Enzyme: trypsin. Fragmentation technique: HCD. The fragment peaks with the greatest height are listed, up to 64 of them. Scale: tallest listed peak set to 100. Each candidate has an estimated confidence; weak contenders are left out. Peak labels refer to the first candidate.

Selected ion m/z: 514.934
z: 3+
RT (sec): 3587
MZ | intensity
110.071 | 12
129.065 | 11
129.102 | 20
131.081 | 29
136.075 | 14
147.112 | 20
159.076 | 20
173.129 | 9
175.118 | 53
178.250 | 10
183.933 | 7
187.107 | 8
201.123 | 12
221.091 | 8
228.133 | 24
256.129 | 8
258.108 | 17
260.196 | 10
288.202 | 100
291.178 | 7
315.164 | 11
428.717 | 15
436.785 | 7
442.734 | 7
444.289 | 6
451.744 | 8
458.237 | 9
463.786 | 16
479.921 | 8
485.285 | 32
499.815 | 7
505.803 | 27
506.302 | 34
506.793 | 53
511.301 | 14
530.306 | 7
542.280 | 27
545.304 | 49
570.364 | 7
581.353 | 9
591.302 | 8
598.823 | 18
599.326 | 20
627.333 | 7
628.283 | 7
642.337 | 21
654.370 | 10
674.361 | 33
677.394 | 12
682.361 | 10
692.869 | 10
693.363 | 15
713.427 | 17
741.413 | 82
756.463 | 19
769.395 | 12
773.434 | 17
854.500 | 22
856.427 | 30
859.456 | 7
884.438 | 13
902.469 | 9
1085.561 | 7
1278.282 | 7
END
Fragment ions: 110.071 -> H immonium, 131.081 -> a(2), 159.076 -> b(2), 175.118 -> y(1), 315.164 -> int(SIN), 428.717 -> y(8)^2, 542.280 -> y(10)^2, 545.304 -> y(5), 598.823 -> y(11)^2, 599.326 -> y(11)^2 isotope, 642.337 -> y(12)^2, 682.361 -> y(6), 769.395 -> y(7), 856.427 -> y(8)
Putative peptide: SATSINLSSHPVSSR (secure)
Mods: none | Monoisotopic mass: 1541.7798 Da | Explained intensity: 28% | Cleavages seen: 9 of 14 | Precursor neutral mass: 1541.780 Da | Residues whose order the peaks leave open: S1-A2, N6-L7, P11-S14